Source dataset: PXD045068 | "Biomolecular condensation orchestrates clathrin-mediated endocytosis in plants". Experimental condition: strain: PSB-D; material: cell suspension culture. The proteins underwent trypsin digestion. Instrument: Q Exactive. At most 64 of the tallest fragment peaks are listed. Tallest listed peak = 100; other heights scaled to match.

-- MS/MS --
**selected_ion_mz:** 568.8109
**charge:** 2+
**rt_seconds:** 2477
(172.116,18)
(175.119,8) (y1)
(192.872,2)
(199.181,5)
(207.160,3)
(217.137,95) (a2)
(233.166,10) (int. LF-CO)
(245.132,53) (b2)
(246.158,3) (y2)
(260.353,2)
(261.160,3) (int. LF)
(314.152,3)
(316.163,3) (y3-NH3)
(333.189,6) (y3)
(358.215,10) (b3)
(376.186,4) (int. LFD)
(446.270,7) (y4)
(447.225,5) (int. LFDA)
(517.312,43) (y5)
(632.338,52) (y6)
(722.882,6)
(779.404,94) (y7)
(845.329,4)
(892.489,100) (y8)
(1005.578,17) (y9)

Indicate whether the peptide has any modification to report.
No modifications to list.

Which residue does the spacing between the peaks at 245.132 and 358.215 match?
Here the gap is 113.083, a match for leucine or isoleucine (L/I) with its residue mass of 113.084.

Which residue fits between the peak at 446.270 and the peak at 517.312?
Observed 71.042, residue mass 71.037, matched to alanine (A).

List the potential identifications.
MLLFDALSAR [99%]

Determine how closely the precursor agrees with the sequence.
The theoretical value, m/z 568.8103, yields a relative error of +1.1 ppm.